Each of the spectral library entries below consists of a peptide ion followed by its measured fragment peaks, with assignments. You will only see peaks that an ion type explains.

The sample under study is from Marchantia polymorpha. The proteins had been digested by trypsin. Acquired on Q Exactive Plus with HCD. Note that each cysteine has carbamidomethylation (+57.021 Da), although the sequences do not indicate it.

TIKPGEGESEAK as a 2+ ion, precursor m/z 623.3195
Peak: 129.102 / 100 = y1-H2O
Peak: 130.086 / 2 = y1-NH3
Peak: 147.113 / 5 = y1
Peak: 187.144 / 30 = a2
Peak: 200.140 / 1 = y2-H2O
Peak: 215.139 / 8 = b2
Peak: 218.150 / 10 = y2
Peak: 242.185 / 2 = IK internal
Peak: 343.235 / 2 = b3
Peak: 434.225 / 3 = y4
Peak: 452.206 / 4 = y9^2
Peak: 470.189 / 2 = PGEGE internal
Peak: 507.250 / 3 = y10-H2O^2
Peak: 507.742 / 3 = y10-NH3^2
Peak: 516.253 / 40 = y10^2
Peak: 620.289 / 3 = y6
Peak: 749.330 / 1 = y7
Peak: 806.352 / 5 = y8
Peak: 885.397 / 5 = y9-H2O
Peak: 903.404 / 80 = y9
Peak: 1013.493 / 1 = y10-H2O
Peak: 1028.487 / 2 = b10
Peak: 1031.500 / 10 = y10
Peak: 1099.521 / 1 = b11
Match confidence: confident, 99%

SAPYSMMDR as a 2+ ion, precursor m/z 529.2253
Peak: 131.081 / 38 = a2
Peak: 136.076 / 11 = Imm-Y
Peak: 157.107 / 2 = y1-H2O
Peak: 158.092 / 3 = y1-NH3
Peak: 159.076 / 17 = b2
Peak: 175.119 / 32 = y1
Peak: 228.134 / 5 = a3
Peak: 348.153 / 6 = PYS internal
Peak: 421.185 / 7 = y3
Peak: 441.185 / 17 = y7-H2O^2
Peak: 450.190 / 81 = y7^2
Peak: 552.224 / 14 = y4
Peak: 622.225 / 3 = y5-NH3
Peak: 639.257 / 100 = y5
Peak: 784.311 / 5 = y6-H2O
Peak: 802.319 / 62 = y6
Peak: 899.372 / 41 = y7
Match confidence: confident, 99%

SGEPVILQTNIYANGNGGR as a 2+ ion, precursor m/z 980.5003
Peak: 102.055 / 3 = Imm-E
Peak: 145.061 / 6 = b2
Peak: 169.133 / 35 = PV-CO internal
Peak: 175.119 / 11 = y1
Peak: 197.128 / 51 = PV internal
Peak: 214.154 / 6 = LQ-CO internal
Peak: 227.103 / 17 = EP internal
Peak: 228.134 / 4 = NI internal
Peak: 242.149 / 6 = LQ internal
Peak: 274.102 / 13 = b3
Peak: 284.125 / 4 = GEP internal
Peak: 289.162 / 7 = y3
Peak: 310.212 / 45 = PVI internal
Peak: 371.155 / 16 = b4
Peak: 383.192 / 3 = GEPV internal
Peak: 423.296 / 13 = PVIL internal
Peak: 442.228 / 10 = a5
Peak: 452.214 / 9 = b5-H2O
Peak: 460.223 / 16 = y5
Peak: 461.232 / 3 = y9^2
Peak: 470.224 / 56 = b5
Peak: 551.354 / 10 = PVILQ internal
Peak: 555.313 / 12 = a6
Peak: 565.298 / 8 = b6-H2O
Peak: 574.269 / 22 = y6
Peak: 583.307 / 57 = b6
Peak: 645.305 / 36 = y7
Peak: 668.395 / 9 = a7
Peak: 678.383 / 4 = b7-H2O
Peak: 696.390 / 23 = b7
Peak: 791.348 / 3 = y8-NH3
Peak: 796.454 / 3 = a8
Peak: 808.368 / 56 = y8
Peak: 824.448 / 12 = b8
Peak: 834.942 / 8 = y16-H2O^2
Peak: 835.440 / 19 = y16-NH3^2
Peak: 843.945 / 27 = y16^2
Peak: 921.456 / 18 = y9
Peak: 925.505 / 4 = b9
Peak: 1022.515 / 3 = b10-NH3
Peak: 1035.493 / 37 = y10
Peak: 1136.543 / 66 = y11
Peak: 1152.614 / 6 = b11
Peak: 1246.580 / 7 = y12-H2O
Peak: 1247.575 / 15 = y12-NH3
Peak: 1264.602 / 83 = y12
Peak: 1377.687 / 100 = y13
Peak: 1490.768 / 38 = y14
Peak: 1589.822 / 5 = y15
Match confidence: confident, 99%

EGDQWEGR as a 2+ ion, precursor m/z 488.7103
Peak: 101.071 / 10 = Imm-Q
Peak: 102.055 / 15 = a1
Peak: 112.087 / 3 = Imm-R-NH3
Peak: 145.060 / 2 = GD-CO internal
Peak: 158.092 / 7 = y1-NH3
Peak: 159.076 / 4 = a2
Peak: 159.091 / 10 = Imm-W
Peak: 169.061 / 22 = b2-H2O
Peak: 173.056 / 4 = GD internal
Peak: 175.119 / 19 = y1
Peak: 187.072 / 4 = b2
Peak: 215.116 / 4 = y2-NH3
Peak: 232.140 / 100 = y2
Peak: 244.093 / 14 = DQ internal
Peak: 284.088 / 34 = b3-H2O
Peak: 298.118 / 8 = WE-H2O internal
Peak: 301.114 / 37 = GDQ internal
Peak: 316.130 / 2 = WE internal
Peak: 329.159 / 11 = y5-H2O^2
Peak: 343.172 / 16 = y3-H2O
Peak: 344.156 / 2 = y3-NH3
Peak: 361.183 / 80 = y3
Peak: 387.165 / 5 = y6-NH3^2
Peak: 412.146 / 16 = b4-H2O
Peak: 529.252 / 2 = y4-H2O
Peak: 530.234 / 4 = y4-NH3
Peak: 547.262 / 84 = y4
Peak: 598.225 / 7 = b5-H2O
Peak: 657.310 / 3 = y5-H2O
Peak: 658.295 / 31 = y5-NH3
Peak: 675.322 / 16 = y5
Peak: 790.348 / 12 = y6
Peak: 847.370 / 12 = y7
Match confidence: confident, 99%

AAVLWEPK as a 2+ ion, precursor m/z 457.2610
Peak: 102.055 / 2 = Imm-E
Peak: 115.087 / 43 = a2
Peak: 129.102 / 11 = y1-H2O
Peak: 130.086 / 4 = y1-NH3
Peak: 143.081 / 42 = b2
Peak: 143.118 / 16 = AV-CO internal
Peak: 147.113 / 11 = y1
Peak: 159.091 / 7 = Imm-W
Peak: 171.112 / 8 = AV internal
Peak: 185.164 / 22 = VL-CO internal
Peak: 213.159 / 10 = VL internal
Peak: 226.155 / 11 = y2-H2O
Peak: 227.139 / 1 = y2-NH3
Peak: 242.149 / 27 = b3
Peak: 244.165 / 100 = y2
Peak: 272.173 / 3 = LW-CO internal
Peak: 284.197 / 2 = AVL internal
Peak: 288.134 / 2 = WE-CO internal
Peak: 300.171 / 8 = LW internal
Peak: 316.130 / 5 = WE internal
Peak: 327.238 / 2 = a4
Peak: 336.689 / 4 = y5^2
Peak: 355.197 / 20 = y3-H2O
Peak: 355.234 / 1 = b4
Peak: 373.207 / 8 = y3
Peak: 399.237 / 4 = VLW internal
Peak: 429.210 / 4 = LWE internal
Peak: 470.273 / 1 = AVLW internal
Peak: 526.264 / 1 = LWEP internal
Peak: 528.281 / 5 = VLWE internal
Peak: 559.287 / 46 = y4
Peak: 672.370 / 53 = y5
Peak: 771.439 / 28 = y6
Peak: 842.475 / 7 = y7
Match confidence: confident, 99%

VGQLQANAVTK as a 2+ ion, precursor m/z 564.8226
Peak: 101.071 / 79 = Imm-Q
Peak: 129.102 / 29 = a2
Peak: 130.086 / 12 = y1-NH3
Peak: 147.112 / 30 = y1
Peak: 157.097 / 24 = b2
Peak: 158.091 / 4 = GQ-CO internal
Peak: 173.128 / 28 = VT-CO internal
Peak: 186.087 / 34 = GQ internal
Peak: 201.122 / 8 = VT internal
Peak: 214.154 / 9 = QL-CO internal
Peak: 230.148 / 6 = y2-H2O
Peak: 242.149 / 15 = QL internal
Peak: 248.160 / 43 = y2
Peak: 257.123 / 6 = ANA internal
Peak: 257.160 / 12 = a3
Peak: 285.155 / 100 = b3
Peak: 299.170 / 13 = GQL internal
Peak: 347.228 / 12 = y3
Peak: 370.244 / 13 = a4
Peak: 385.180 / 6 = QANA internal
Peak: 398.239 / 15 = b4
Peak: 418.264 / 14 = y4
Peak: 422.744 / 8 = y8^2
Peak: 477.771 / 40 = y9-H2O^2
Peak: 506.770 / 9 = y10-NH3^2
Peak: 515.282 / 5 = y10^2
Peak: 532.309 / 22 = y5
Peak: 556.306 / 5 = precursor-NH3^2
Peak: 597.330 / 7 = b6
Peak: 603.345 / 81 = y6
Peak: 713.388 / 8 = y7-H2O
Peak: 714.376 / 31 = y7-NH3
Peak: 731.404 / 93 = y7
Peak: 765.386 / 4 = b8-NH3
Peak: 844.487 / 81 = y8
Peak: 1012.539 / 11 = y10-NH3
Peak: 1029.564 / 33 = y10
Match confidence: confident, 99%